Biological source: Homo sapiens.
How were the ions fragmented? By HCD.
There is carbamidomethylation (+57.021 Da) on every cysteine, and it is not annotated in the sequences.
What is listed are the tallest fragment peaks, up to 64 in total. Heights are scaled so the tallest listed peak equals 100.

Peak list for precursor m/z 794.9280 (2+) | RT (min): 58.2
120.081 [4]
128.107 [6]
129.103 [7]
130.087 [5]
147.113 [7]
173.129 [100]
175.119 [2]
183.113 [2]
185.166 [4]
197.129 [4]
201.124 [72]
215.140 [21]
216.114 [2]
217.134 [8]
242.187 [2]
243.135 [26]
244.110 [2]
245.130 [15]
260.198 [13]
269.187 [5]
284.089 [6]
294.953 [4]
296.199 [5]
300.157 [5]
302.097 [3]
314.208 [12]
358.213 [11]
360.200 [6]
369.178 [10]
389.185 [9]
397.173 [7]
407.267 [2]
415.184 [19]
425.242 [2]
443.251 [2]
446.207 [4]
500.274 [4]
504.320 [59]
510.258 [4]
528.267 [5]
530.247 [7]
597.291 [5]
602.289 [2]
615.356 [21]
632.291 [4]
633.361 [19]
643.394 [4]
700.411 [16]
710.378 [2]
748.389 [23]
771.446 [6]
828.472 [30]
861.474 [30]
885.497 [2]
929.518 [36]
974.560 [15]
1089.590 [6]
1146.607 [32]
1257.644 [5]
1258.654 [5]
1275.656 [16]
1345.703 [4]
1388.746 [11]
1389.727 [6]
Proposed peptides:
#1 TVLEGDILDEPFLK, 0.99
Monoisotopic mass: 1587.8396 Da
Precursor neutral mass: 1587.841 Da
Order not fixed by the main ion series: T1-V2
Ion assignments:
120.081 [4] [imm F]
128.107 [6] [unassigned]
129.103 [7] [y1-H2O]
130.087 [5] [y1-NH3]
147.113 [7] [y1]
173.129 [100] [a2]
175.119 [2] [unassigned]
183.113 [2] [b2-H2O]
185.166 [4] [unassigned]
197.129 [4] [unassigned]
201.124 [72] [b2]
215.140 [21] [internal LE-CO]
216.114 [2] [unassigned]
217.134 [8] [internal PF-CO]
242.187 [2] [y2-H2O]
243.135 [26] [internal LE]
244.110 [2] [unassigned]
245.130 [15] [internal PF]
260.198 [13] [y2]
269.187 [5] [unassigned]
284.089 [6] [internal EGD-H2O]
294.953 [4] [unassigned]
296.199 [5] [b3-H2O]
300.157 [5] [internal LEG]
302.097 [3] [internal EGD]
314.208 [12] [b3]
358.213 [11] [internal PFL]
360.200 [6] [unassigned]
369.178 [10] [unassigned]
389.185 [9] [unassigned]
397.173 [7] [unassigned]
407.267 [2] [y3]
415.184 [19] [internal LEGD]
425.242 [2] [b4-H2O]
443.251 [2] [b4]
446.207 [4] [unassigned]
500.274 [4] [b5]
504.320 [59] [y4]
510.258 [4] [unassigned]
528.267 [5] [unassigned]
530.247 [7] [unassigned]
597.291 [5] [b6-H2O]
602.289 [2] [unassigned]
615.356 [21] [y5-H2O]
632.291 [4] [unassigned]
633.361 [19] [y5]
643.394 [4] [unassigned]
700.411 [16] [unassigned]
710.378 [2] [b7-H2O]
748.389 [23] [y6]
771.446 [6] [unassigned]
828.472 [30] [unassigned]
861.474 [30] [y7]
885.497 [2] [unassigned]
929.518 [36] [unassigned]
974.560 [15] [y8]
1089.590 [6] [y9]
1146.607 [32] [y10]
1257.644 [5] [y11-H2O]
1258.654 [5] [y11-H2O iso1]
1275.656 [16] [y11]
1345.703 [4] [unassigned]
1388.746 [11] [y12]
1389.727 [6] [unassigned]